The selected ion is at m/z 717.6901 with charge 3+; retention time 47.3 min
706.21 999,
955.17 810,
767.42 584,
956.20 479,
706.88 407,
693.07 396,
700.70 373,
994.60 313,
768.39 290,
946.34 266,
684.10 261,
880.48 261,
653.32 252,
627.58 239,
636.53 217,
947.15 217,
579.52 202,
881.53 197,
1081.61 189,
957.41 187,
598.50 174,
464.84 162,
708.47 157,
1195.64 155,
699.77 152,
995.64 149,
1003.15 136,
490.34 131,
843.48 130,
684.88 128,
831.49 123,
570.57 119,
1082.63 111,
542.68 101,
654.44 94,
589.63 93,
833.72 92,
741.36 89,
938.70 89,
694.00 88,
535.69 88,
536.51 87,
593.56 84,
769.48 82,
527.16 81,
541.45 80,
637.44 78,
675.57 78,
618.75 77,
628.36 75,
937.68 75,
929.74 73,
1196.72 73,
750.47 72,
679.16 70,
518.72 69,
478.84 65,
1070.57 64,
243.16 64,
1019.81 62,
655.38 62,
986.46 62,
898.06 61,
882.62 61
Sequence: LENEKNDLNSNLNYTLEK
Chance of being right: 99%
PTMs: none | Molecular formula: C91H147N25O35 | Share of listed intensity explained: 50% | Bonds covered: 14 of 17 | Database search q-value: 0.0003 | From protein: Chromosome partition protein Smc (smc, A0AB74R098) | Protein's organism: Clostridioides difficile | Observed mass: 2150.048 Da | Stretches of unproven order: K5-D7, T15-L16
Fragment annotation: {"b2": 243.16, "b8 2+": 478.84, "y4": 490.34, "b9 2+": 535.69, "y9 2+": 541.45, "b10 2+": 579.52, "y10 2+": 598.50, "b11 2+": 636.53, "y5": 653.32, "y5 M+1": 654.44, "b12-H2O 2+": 684.10, "b12 2+": 693.07, "y6": 767.42, "y6 M+1": 768.39, "b14 2+": 831.49, "y14 2+": 833.72, "b7": 843.48, "y7": 880.48, "y15 2+": 898.06, "b16 2+": 938.70, "y16 2+": 955.17, "y8": 994.60, "y8 M+1": 995.64, "b17 2+": 1003.15, "y17 2+": 1019.81, "b9": 1070.57, "y9": 1081.61, "y9 M+1": 1082.63, "y10": 1195.64, "y10 M+1": 1196.72}

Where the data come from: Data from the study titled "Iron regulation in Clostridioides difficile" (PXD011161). The sample under study is from Clostridioides difficile 050-P50-2011. The study examines how Clostridioides difficile adapts to iron limitation and what role the ferric uptake regulator Fur plays, using transcriptomics, proteomics and metabolomics. Wild type and a fur mutant were grown in minimal medium with low (0.2 µM) or high (15 µM) iron and harvested in exponential phase. Cells lysed by sonication in urea/thiourea/CHAPS buffer, acetone precipitation, SDS-PAGE with lanes cut into 10 slices, in-gel trypsin digestion; nanoLC (self-packed C18, 80 min acetic acid/acetonitrile gradient) on an Orbitrap Elite. Conditions of this sample: material: cells (cytoplasmic proteome); genotype: wild type; treatment: low iron; dose: 0.2 µM iron; time: exponential growth phase; medium: Clostridium difficile minimal medium (CDMM). Digestion enzyme: trypsin. Note that the data were acquired on LTQ Orbitrap Elite with CID fragmentation. Fragment m/z values are accurate only to about 0.5.